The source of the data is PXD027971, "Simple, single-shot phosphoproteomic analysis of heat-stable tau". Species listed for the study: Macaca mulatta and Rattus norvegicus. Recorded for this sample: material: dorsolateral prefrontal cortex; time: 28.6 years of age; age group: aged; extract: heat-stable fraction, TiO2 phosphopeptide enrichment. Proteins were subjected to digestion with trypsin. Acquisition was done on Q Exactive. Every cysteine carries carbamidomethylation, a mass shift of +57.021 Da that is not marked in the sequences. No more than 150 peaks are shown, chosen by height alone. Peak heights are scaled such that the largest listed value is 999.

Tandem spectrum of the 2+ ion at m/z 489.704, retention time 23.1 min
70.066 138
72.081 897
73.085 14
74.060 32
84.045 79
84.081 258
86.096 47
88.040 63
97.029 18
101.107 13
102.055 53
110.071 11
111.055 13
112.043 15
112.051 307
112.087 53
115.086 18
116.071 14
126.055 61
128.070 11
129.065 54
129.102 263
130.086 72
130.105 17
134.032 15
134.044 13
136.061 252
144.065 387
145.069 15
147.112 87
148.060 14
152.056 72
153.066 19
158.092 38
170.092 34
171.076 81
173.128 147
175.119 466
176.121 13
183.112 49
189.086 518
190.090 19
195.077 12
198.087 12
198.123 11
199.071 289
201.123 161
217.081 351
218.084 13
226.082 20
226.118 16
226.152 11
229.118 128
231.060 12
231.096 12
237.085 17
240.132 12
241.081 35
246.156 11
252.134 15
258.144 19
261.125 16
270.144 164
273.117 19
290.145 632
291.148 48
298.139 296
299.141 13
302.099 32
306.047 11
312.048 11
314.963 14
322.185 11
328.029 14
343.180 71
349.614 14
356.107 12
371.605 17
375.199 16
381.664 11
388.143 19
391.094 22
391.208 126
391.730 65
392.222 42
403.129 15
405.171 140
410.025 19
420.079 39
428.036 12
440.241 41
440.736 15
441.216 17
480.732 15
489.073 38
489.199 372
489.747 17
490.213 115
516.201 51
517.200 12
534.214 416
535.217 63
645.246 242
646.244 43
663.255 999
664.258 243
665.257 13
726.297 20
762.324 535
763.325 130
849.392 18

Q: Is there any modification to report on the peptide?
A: Negative.

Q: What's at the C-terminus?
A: Arginine [R].

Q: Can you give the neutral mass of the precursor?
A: Neutral mass: 977.393 Da; formula: (m/z − 1.00728) × 2.

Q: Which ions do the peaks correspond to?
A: 175.119 is y1+ | 290.145 is y2+ | 405.171 is y3+ | 534.214 is y4+ | 663.255 is y5+ | 762.324 is y6+ | 381.664 is y6++ | 217.081 is b2+ | 158.092 is y1-NH3+ | 273.117 is y2-NH3+ | 388.143 is y3-NH3+ | 516.201 is y4-H2O+ | 645.246 is y5-H2O+ | 199.071 is b2-H2O+ | 298.139 is b3-H2O+ | 88.040 is a1+ | 189.086 is a2+ | 173.128 is TV-CO internal | 183.112 is TV-H2O internal | 201.123 is TV internal | 229.118 is VE internal | 231.060 is DD internal | 72.081 is imm V | 74.060 is imm T | 84.045 is imm E-H2O | 102.055 is imm E | 112.087 is imm R-NH3 | 73.085 is imm V M+1 | 176.121 is y1+ M+1 | 190.090 is a2+ M+1 | 218.084 is b2+ M+1 | 291.148 is y2+ M+1 | 299.141 is b3-H2O+ M+1 | 517.200 is y4-H2O+ M+1 | 535.217 is y4+ M+1 | 646.244 is y5-H2O+ M+1 | 664.258 is y5+ M+1 | 665.257 is y5+ M+2 | 763.325 is y6+ M+1

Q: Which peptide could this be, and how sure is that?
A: DTVEEDDR
Confidence: 0.99

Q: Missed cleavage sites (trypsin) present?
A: No missed cleavages.

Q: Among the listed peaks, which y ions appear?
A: y1, y2, y3, y4, y5 and y6.